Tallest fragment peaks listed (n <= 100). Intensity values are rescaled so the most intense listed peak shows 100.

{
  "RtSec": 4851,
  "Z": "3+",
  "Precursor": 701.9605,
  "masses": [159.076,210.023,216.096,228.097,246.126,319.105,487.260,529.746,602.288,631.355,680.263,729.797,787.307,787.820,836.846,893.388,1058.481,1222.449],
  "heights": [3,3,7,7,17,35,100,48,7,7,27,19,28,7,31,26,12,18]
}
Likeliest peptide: TGC(cam)LVDVHC(cam)DETDDPQSR
Assignment confidence: 99%
Modifications: carbamidomethylation on C3 and carbamidomethylation on C9 | Elemental formula: C82H130N26O35S2 | Monoisotopic mass: 2102.8633 Da | Share of listed intensity explained: 75% | Bonds covered: 9 of 17 | From protein: Cytosine deaminase / isoguanine deaminase (codA, Q88I13) | Residues: 203-220
Marked peaks:
- b2, 159.076
- internal-QS, 216.096
- b3, 319.105
- y4, 487.260
- y5, 602.288
- y11++, 680.263
- y12++, 729.797
- y13++, 787.307
- y14++, 836.846
- y15++, 893.388
- y10, 1222.449

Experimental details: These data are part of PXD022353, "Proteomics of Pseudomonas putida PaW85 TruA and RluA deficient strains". The sample was prepared from Pseudomonas putida KT2440. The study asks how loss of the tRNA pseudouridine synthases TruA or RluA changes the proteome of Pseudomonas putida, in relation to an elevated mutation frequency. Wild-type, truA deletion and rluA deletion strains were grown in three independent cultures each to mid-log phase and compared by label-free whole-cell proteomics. Recorded for this sample: strain: PaW85 (KT2440 isogenic); material: whole cells; genotype: rluA deletion; medium: M9 glucose + casamino acids; time: mid-log phase. The protein sample was treated with trypsin for digestion. The data come from LTQ Orbitrap XL.